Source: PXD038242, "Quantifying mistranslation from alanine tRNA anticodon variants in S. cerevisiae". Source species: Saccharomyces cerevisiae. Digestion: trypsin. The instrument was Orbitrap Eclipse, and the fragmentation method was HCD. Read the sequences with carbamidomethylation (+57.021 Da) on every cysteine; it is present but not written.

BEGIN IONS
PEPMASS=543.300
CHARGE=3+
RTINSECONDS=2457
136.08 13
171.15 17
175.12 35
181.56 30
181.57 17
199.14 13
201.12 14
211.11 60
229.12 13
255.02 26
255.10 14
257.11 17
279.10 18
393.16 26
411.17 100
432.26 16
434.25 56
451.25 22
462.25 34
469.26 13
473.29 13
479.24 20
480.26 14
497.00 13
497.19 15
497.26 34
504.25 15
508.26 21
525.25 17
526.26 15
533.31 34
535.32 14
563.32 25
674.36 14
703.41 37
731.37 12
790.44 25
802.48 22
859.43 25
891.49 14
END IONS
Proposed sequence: NTK(+42.01)ISASPLK(+42.01)NAGSR (very low)
Neutral mass: 1626.878 Da
Ions assigned: {"y1": 175.12, "y5": 504.25, "y6": 674.36, "b9-NH3^2+": 469.26}